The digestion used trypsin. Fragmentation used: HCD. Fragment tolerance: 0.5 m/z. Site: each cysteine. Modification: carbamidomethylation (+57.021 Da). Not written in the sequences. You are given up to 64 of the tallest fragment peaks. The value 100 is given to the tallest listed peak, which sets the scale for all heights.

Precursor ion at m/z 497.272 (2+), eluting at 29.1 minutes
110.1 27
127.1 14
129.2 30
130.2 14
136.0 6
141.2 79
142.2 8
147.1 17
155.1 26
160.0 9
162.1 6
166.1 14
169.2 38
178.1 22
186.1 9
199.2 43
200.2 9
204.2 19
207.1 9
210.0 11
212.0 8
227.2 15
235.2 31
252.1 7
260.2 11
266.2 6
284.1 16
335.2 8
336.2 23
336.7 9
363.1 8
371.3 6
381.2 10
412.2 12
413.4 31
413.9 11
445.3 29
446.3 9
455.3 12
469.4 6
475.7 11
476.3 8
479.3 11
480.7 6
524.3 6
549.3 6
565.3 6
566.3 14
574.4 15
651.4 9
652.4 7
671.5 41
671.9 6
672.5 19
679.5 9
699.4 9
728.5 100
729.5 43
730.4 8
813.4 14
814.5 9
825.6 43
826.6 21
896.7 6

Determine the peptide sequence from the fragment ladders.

With m/z 497.272 and charge 2+, the precursor has a neutral mass of 992.529 Da.

y ions, from the C-terminus, starting at water plus a proton (19.018):
y1 147.1: +128.1 = K/Q
y2 260.2: +113.1 = L/I
y4 445.3: +185.1 = a gap that fits A + N, or G + K/Q (order open)
y5 574.4: +129.1 = E
y6 671.5: +97.1 = P
y7 728.5: +57.0 = G
y8 825.6: +97.1 = P
y9 896.7: +71.1 = A
The last y ion falls 96.8 short of MH+, which corresponds to P

Beginning at a proton (1.007), read the b ions from the N-terminus:
b2 169.2: +168.2 = a gap that fits A + P (order open)
b3 266.2: +97.0 = P
b? 549.3: +283.1 = a gap that fits P + W (order open)

Putting the steps together: PAPGPE<gap 185.1>L(K/Q). This is not a full sequence. Leu and Ile weigh the same, so both are written L.

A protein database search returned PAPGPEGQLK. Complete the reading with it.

185.1 Da is GQ, whose residues add up to 185.080.
The peptide's calculated mass is 992.529 Da.

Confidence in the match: 99%
Peak labels: 728.5 = y7 | 141.2 = a2 | 729.5 = y7 iso1 | 825.6 = y8 | 671.5 = y6 | 169.2 = b2 | 413.4 = y8 2+ | 129.2 = y1-H2O | 445.3 = y4 | 826.6 = y8 iso1 | 147.1 = y1 | 574.4 = y5 | 260.2 = y2 | 446.3 = y4 iso1 | 266.2 = b3 | 549.3 = b6 | 371.3 = y3-NH3 | 896.7 = y9